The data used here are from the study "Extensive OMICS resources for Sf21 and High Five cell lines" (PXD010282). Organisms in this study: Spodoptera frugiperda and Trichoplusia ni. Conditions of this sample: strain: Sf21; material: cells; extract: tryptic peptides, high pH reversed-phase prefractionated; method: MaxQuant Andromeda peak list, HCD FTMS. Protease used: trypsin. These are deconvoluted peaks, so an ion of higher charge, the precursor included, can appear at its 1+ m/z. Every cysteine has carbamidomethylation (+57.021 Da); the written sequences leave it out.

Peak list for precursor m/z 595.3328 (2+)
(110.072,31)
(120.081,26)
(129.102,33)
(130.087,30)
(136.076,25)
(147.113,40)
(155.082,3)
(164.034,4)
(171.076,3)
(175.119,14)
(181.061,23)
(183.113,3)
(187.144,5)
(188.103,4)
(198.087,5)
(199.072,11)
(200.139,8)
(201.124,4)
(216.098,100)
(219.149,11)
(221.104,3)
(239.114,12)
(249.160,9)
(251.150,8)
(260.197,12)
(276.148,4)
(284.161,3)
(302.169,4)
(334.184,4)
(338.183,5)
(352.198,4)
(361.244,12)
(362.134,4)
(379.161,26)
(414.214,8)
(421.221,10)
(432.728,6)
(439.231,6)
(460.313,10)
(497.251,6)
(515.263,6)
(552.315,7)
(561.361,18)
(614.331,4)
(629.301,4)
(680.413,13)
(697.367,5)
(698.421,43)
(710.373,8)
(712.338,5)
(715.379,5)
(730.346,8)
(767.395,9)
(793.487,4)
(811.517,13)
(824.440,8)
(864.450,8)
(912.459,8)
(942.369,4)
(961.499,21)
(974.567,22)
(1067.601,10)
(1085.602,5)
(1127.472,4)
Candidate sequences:
- SQYIHTVTLK - 99%
Molecular formula: C54H88N14O16; Mass error: +0.7 ppm; Share of listed intensity explained: 69%; Bonds covered: 8 of 9; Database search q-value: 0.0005; Measured neutral mass: 1188.651 Da
Assignments: y(1) (147.113); y(2) (260.197); y(3) (361.244); y(4) (460.313); y(5) (561.361); y(6) (698.421); y(8) (974.567); b(2) (216.098); b(3) (379.161); b(5) (629.301); b(6) (730.346); y(1)-H2O (129.102); y(1)-NH3 (130.087); y(6)-H2O (680.413); y(7)-H2O (793.487); y(9)-NH3 (1085.602); b(2)-H2O (198.087); b(2)-NH3 (199.072); b(3)-NH3 (362.134); b(6)-H2O (712.338); b(8)-H2O (912.459); a(2) (188.103); internal TV-H2O (183.113); internal TV (201.124); internal HT-H2O (221.104); internal HT (239.114); internal IH (251.150); internal TVT-H2O (284.161); internal TVT (302.169); internal HTV (338.183); internal IHT (352.198); internal YIH (414.214); internal HTVT (439.231); internal YIHT (515.263); immonium H (110.072); immonium Y (136.076)